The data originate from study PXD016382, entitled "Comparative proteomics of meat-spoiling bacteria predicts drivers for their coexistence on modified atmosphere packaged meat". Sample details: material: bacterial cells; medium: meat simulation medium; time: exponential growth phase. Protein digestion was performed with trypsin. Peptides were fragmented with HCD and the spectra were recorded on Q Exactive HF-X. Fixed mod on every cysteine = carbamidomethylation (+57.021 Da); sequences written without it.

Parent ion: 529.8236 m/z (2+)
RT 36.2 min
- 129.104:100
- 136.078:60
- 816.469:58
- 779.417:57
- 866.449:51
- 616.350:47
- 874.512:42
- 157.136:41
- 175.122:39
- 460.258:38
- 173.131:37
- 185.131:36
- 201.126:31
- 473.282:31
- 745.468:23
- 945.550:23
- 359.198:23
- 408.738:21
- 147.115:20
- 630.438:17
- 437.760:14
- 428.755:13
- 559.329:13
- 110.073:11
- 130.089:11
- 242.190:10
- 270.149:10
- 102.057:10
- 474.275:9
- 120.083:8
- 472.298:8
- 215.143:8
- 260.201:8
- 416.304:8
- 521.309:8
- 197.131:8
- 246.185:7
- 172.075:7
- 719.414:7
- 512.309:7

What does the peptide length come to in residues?
Residues: 9.

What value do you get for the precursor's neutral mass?
A neutral mass of 1057.633 Da follows from (m/z − 1.00728) × 2.

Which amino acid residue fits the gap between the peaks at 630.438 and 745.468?
The gap equals 115.030 and corresponds to aspartate (D), which has a residue mass of 115.027.

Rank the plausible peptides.
LAEDTLLKR
Assignment confidence: 99%
Other possibilities: none

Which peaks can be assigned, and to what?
{"175.122": "y1", "416.304": "y3", "630.438": "y5", "745.468": "y6", "874.512": "y7", "437.760": "y7^2", "945.550": "y8", "473.282": "y8^2", "185.131": "b2", "428.755": "y7-H2O^2", "157.136": "a2", "521.309": "prec-NH3^2", "102.057": "E immonium"}

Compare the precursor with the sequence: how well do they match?
That is an error of +18.4 ppm, since the calculated m/z is 529.8139.

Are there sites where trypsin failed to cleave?
The count is 1, after K8.